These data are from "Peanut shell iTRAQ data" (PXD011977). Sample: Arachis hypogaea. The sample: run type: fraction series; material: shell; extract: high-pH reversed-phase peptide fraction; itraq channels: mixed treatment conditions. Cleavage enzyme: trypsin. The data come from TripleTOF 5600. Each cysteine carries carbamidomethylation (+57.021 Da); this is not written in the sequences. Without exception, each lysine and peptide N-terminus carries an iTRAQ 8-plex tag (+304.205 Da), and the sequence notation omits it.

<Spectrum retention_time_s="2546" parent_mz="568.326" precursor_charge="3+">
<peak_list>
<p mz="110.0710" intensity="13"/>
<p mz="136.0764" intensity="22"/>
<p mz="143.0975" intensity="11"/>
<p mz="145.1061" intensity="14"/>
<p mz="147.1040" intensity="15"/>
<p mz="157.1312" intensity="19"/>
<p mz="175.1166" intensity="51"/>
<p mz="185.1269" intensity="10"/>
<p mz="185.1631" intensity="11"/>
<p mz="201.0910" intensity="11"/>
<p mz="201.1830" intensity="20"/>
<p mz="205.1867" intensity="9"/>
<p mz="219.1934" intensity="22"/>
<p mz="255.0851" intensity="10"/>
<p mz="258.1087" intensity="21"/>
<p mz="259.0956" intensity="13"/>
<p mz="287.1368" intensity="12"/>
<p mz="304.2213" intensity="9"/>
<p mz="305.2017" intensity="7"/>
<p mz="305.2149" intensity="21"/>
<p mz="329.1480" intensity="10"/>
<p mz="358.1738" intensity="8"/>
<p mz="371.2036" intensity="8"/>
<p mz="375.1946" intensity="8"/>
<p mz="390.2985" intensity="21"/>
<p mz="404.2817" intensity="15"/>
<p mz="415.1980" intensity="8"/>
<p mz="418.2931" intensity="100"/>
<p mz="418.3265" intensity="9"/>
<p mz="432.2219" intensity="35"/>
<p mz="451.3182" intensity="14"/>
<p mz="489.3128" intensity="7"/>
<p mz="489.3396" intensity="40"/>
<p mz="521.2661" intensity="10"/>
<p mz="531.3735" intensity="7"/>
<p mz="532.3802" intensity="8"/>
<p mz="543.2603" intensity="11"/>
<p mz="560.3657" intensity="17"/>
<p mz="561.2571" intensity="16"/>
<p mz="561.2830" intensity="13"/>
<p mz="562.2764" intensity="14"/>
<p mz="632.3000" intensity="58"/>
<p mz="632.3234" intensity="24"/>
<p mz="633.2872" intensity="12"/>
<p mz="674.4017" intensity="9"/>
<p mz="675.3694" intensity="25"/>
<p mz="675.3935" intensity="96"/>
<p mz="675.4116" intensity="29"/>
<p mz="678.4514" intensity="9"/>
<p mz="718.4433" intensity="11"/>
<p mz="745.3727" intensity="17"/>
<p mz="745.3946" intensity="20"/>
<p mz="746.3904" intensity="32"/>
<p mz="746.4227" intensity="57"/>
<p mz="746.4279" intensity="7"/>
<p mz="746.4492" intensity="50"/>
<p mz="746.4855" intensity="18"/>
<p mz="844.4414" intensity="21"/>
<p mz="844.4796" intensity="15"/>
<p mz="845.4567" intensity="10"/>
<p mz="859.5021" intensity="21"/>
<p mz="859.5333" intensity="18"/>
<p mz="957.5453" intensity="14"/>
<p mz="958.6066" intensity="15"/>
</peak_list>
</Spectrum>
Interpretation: LAADAIVLAEGAER
Reliability: almost certain
Molecular formula: C67[13C]7H127N20[15N]O24
Share of listed intensity explained: 49%
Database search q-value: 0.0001
Measured neutral mass: 1701.956 Da
Order taken from the database: A12-E13
Peak annotations: 157.1312 is internal AI-CO, 175.1166 is y1, 185.1269 is internal AI, 258.1087 is internal AAD, 287.1368 is y2-NH3, 358.1738 is y3-NH3, 375.1946 is y3, 390.2985 is a1, 415.1980 is y4-NH3, 418.2931 is b1, 432.2219 is y4, 489.3396 is b2, 532.3802 is a3, 543.2603 is y5-H2O, 560.3657 is b3, 561.2571 is y5, 632.3000 is y6, 675.3935 is b4, 745.3946 is y7, 746.4279 is b5, 844.4414 is y8, 859.5333 is b6, 957.5453 is y9, 958.6066 is b7